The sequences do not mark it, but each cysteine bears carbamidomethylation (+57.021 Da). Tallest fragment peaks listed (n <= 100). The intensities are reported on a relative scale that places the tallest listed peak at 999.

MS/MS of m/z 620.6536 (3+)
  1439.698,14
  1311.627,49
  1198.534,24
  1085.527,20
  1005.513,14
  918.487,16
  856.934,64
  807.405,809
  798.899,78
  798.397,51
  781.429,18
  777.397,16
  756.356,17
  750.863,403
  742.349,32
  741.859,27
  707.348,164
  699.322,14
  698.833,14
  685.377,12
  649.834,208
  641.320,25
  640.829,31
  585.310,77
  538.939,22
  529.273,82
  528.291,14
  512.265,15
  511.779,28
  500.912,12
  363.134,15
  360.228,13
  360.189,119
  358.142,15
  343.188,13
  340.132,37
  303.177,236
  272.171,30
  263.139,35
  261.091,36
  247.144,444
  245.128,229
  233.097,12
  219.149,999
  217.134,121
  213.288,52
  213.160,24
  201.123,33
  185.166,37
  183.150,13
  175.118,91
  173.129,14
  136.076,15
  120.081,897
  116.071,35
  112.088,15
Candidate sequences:
- FVLSDEFSHLRPEQR (secure)
PTMs: none
Precursor error: +3.4 ppm
Explained intensity: 83%
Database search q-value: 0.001
Residues whose order the peaks leave open: S8-L10, P12-E13
Explained peaks: {"immonium R-NH3": 112.088, "immonium F": 120.081, "int. LS-CO": 173.129, "y1": 175.118, "int. VL-CO": 185.166, "int. LS": 201.123, "int. VL": 213.160, "a2": 219.149, "b2": 247.144, "y2": 303.177, "y5++": 343.188, "b3": 360.228, "y12+++": 500.912, "y8++": 511.779, "y4": 529.273, "y9++": 585.310, "y10-H2O++": 640.829, "y10-NH3++": 641.320, "y10++": 649.834, "y5": 685.377, "y11-NH3++": 698.833, "y11++": 707.348, "y12-H2O++": 741.859, "y12-NH3++": 742.349, "y12++": 750.863, "y6-NH3": 781.429, "y13-H2O++": 798.397, "y13-NH3++": 798.899, "y13++": 807.405, "y14++": 856.934, "y7-NH3": 918.487}

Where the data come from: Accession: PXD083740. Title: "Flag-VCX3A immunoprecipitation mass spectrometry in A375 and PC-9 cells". Species of origin: Homo sapiens. Sample details: material: nuclear extract; genotype: doxycycline-inducible 3xFlag-VCX3A; extract: anti-Flag immunoprecipitate. Digestion enzyme: trypsin. Run on Q Exactive HF, fragmented with HCD.